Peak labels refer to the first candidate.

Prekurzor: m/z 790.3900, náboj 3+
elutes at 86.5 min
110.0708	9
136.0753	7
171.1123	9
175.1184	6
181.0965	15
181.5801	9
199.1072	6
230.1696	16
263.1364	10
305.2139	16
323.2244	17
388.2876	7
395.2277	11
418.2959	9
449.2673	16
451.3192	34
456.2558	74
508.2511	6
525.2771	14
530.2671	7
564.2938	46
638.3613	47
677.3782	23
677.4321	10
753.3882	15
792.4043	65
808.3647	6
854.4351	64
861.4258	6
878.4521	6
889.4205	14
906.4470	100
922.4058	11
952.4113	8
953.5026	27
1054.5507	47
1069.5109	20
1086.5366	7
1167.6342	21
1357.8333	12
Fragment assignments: 171.1123 [PT-CO internal], 175.1184 [y1], 181.0965 [PT-H2O internal], 199.1072 [PT internal], 305.2139 [cleaved tag], 449.2673 [b2], 456.2558 [y4], 525.2771 [y5-H3PO4], 564.2938 [b3], 638.3613 [y6-H3PO4], 677.3782 [b4], 753.3882 [y7-H3PO4], 792.4043 [b5], 854.4351 [y8-H3PO4], 878.4521 [a6], 889.4205 [b6-NH3], 906.4470 [b6], 952.4113 [y8], 953.5026 [y9-H3PO4], 1054.5507 [y10-H3PO4], 1086.5366 [b8-H2O], 1167.6342 [y11-H3PO4]
Proposed peptides:
#1 [TMTpro]-GSDIDNPTLTVTDIS[Phospho]PPSR, probability 99%
Mods: a TMTpro tag on the N-terminus and phosphorylation on S15; Formula: C91[13C]7H163N24[15N]2O39P; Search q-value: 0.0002; Neutral mass: 2368.148 Da; Order not fixed by the main ion series: G1-S2, P7-V11, T12-S15, P16-S18

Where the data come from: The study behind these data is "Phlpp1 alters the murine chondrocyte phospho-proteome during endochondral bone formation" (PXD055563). This one is from Mus musculus. Experimental condition: material: chondrocytes; extract: phosphopeptide enriched (Fe-NTA); fraction: 11. The proteins underwent trypsin digestion. Mass spectrometer: Orbitrap Fusion Lumos.